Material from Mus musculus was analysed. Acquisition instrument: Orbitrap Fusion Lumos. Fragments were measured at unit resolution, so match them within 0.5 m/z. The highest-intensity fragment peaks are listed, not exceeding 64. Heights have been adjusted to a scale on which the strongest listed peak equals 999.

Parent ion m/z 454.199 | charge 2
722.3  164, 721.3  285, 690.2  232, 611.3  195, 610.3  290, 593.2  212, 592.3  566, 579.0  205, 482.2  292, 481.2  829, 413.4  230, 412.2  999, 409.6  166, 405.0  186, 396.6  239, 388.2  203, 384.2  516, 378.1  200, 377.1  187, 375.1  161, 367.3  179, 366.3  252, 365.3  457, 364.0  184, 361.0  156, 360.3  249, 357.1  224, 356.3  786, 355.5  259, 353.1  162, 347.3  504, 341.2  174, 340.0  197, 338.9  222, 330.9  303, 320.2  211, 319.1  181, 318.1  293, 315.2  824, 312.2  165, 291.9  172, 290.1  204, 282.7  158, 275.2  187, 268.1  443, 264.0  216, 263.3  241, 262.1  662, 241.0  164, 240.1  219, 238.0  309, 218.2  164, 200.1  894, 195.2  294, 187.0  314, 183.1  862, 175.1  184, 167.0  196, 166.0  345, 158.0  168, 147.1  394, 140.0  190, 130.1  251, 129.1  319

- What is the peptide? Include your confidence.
  AQEPS[Phospho]PAK
Probability correct: 99%

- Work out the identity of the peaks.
  129.1 y(1)-H2O
147.1 y(1)
183.1 b(2)-NH3
200.1 b(2)
218.2 y(2)
312.2 b(3)-NH3
315.2 y(3)
384.2 y(4)-H3PO4
481.2 y(5)-H3PO4
592.3 b(6)-H3PO4
610.3 y(6)-H3PO4
690.2 b(6)

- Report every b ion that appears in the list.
  b2 and b6.